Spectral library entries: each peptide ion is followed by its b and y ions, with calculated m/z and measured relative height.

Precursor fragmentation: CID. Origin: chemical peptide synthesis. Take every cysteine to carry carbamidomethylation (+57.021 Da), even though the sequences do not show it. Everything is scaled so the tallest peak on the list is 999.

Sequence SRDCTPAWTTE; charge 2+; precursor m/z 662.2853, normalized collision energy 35
MZ=974.415|INT=999 b8
MZ=620.246|INT=465 b5
MZ=1075.463|INT=434 b9
MZ=704.325|INT=412 y6
MZ=788.336|INT=311 b7
MZ=350.156|INT=274 y3
MZ=588.759|INT=272 b10^2+
MZ=249.108|INT=214 y2
MZ=536.235|INT=190 y4
MZ=538.235|INT=172 b9^2+
MZ=487.711|INT=94 b8^2+
MZ=519.198|INT=54 b4
MZ=1176.510|INT=52 b10
MZ=805.373|INT=36 y7
MZ=1080.430|INT=30 y9
MZ=359.153|INT=14 b6^2+
MZ=359.167|INT=14 b3
MZ=717.298|INT=12 b6
MZ=244.140|INT=12 b2
MZ=965.403|INT=5 y8
MZ=394.671|INT=5 b7^2+

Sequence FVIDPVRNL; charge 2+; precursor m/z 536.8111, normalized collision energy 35
MZ=826.478|INT=999 y7
MZ=598.367|INT=628 y5
MZ=247.144|INT=542 b2
MZ=471.264|INT=541 b8^2+
MZ=713.394|INT=536 y6
MZ=827.477|INT=486 b7
MZ=475.255|INT=319 b4
MZ=413.743|INT=224 y7^2+
MZ=414.242|INT=224 b7^2+
MZ=360.228|INT=142 b3
MZ=299.687|INT=98 y5^2+
MZ=402.246|INT=81 y3
MZ=941.520|INT=68 b8
MZ=925.547|INT=59 y8
MZ=246.145|INT=54 y2
MZ=501.314|INT=46 y4
MZ=463.277|INT=42 y8^2+
MZ=671.376|INT=37 b6
MZ=357.201|INT=15 y6^2+
MZ=572.308|INT=12 b5
MZ=251.161|INT=1 y4^2+

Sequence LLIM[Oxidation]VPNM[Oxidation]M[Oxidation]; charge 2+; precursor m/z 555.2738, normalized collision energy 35
MZ=524.184|INT=999 y4
MZ=586.363|INT=844 b5
MZ=487.295|INT=104 b4
MZ=623.253|INT=88 y5
MZ=770.288|INT=78 y6
MZ=944.494|INT=75 b8
MZ=313.089|INT=62 y2
MZ=166.053|INT=40 y1
MZ=227.175|INT=36 b2
MZ=797.459|INT=32 b7
MZ=340.259|INT=29 b3
MZ=683.416|INT=22 b6
MZ=427.132|INT=16 y3
MZ=883.372|INT=7 y7
MZ=996.456|INT=3 y8

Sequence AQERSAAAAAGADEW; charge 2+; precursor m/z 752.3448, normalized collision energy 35
MZ=856.427|INT=999 b9
MZ=927.464|INT=982 b10
MZ=650.300|INT=699 b14^2+
MZ=785.390|INT=670 b8
MZ=648.262|INT=547 y6
MZ=1055.523|INT=479 b12
MZ=719.299|INT=370 y7
MZ=577.225|INT=367 y5
MZ=714.353|INT=334 b7
MZ=1170.550|INT=222 b13
MZ=790.337|INT=213 y8
MZ=643.316|INT=176 b6
MZ=984.486|INT=158 b11
MZ=861.374|INT=121 y9
MZ=1299.592|INT=103 b14
MZ=528.265|INT=90 b12^2+
MZ=449.167|INT=86 y3
MZ=492.746|INT=75 b11^2+
MZ=520.204|INT=53 y4
MZ=485.247|INT=46 b4
MZ=334.140|INT=42 y2
MZ=1304.587|INT=42 y13
MZ=572.279|INT=40 b5
MZ=652.797|INT=37 y13^2+
MZ=1019.443|INT=33 y11
MZ=932.411|INT=27 y10
MZ=1175.544|INT=26 y12
MZ=464.236|INT=26 b10^2+
MZ=428.717|INT=15 b9^2+
MZ=716.826|INT=12 y14^2+
MZ=329.146|INT=7 b3
MZ=393.199|INT=4 b8^2+
MZ=588.276|INT=2 y12^2+

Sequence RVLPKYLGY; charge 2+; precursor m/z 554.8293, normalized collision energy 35
MZ=369.261|INT=999 b3
MZ=594.409|INT=709 b5
MZ=435.782|INT=636 b7^2+
MZ=757.472|INT=495 b6
MZ=740.398|INT=338 y6
MZ=464.292|INT=289 b8^2+
MZ=370.703|INT=169 y6^2+
MZ=870.556|INT=144 b7
MZ=352.187|INT=136 y3
MZ=182.081|INT=115 y1
MZ=239.103|INT=110 y2
MZ=379.240|INT=88 b6^2+
MZ=515.250|INT=72 y4
MZ=256.177|INT=66 b2
MZ=927.577|INT=63 b8
MZ=466.314|INT=53 b4
MZ=952.550|INT=28 y8
MZ=853.482|INT=24 y7
MZ=643.345|INT=14 y5
MZ=322.176|INT=4 y5^2+

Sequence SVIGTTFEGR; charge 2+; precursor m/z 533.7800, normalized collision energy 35
MZ=440.730|INT=999 y8^2+
MZ=767.368|INT=579 y7
MZ=880.452|INT=408 y8
MZ=609.299|INT=195 y5
MZ=187.108|INT=158 b2
MZ=508.251|INT=156 y4
MZ=710.347|INT=135 y6
MZ=300.192|INT=122 b3
MZ=458.261|INT=72 b5
MZ=361.183|INT=65 y3
MZ=357.213|INT=51 b4
MZ=559.309|INT=50 b6
MZ=232.140|INT=45 y2
MZ=835.420|INT=42 b8
MZ=706.377|INT=26 b7
MZ=490.264|INT=15 y9^2+
MZ=355.677|INT=11 y6^2+
MZ=175.119|INT=11 y1
MZ=892.441|INT=8 b9
MZ=305.153|INT=2 y5^2+
MZ=384.188|INT=2 y7^2+
MZ=979.521|INT=1 y9